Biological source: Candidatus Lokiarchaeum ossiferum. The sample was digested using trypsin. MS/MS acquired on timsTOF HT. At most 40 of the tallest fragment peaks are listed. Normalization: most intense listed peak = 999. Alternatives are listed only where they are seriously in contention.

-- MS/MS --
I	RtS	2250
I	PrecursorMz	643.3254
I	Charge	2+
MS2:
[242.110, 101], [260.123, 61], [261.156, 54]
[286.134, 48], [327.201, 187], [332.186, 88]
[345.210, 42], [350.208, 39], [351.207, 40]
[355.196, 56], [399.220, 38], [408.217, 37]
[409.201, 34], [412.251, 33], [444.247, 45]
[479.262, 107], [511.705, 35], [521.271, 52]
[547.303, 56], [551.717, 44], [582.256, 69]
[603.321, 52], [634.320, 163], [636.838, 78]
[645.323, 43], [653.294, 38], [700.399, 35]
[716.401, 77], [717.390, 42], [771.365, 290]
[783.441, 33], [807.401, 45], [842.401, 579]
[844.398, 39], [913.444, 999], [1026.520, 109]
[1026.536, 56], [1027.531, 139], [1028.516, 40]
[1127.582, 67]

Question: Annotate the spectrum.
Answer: {"y2": 261.156, "y3": 332.186, "y4": 479.262, "y6": 771.365, "y7": 842.401, "y8": 913.444, "y9": 1026.520, "y10": 1127.582, "b3": 260.123, "b5": 444.247, "b8": 807.401, "b3-H2O": 242.110, "b4-H2O": 355.196, "parent-H2O^2": 634.320, "y9 M+1": 1027.531}

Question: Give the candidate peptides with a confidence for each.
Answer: TGTIAAEYFANK [99%]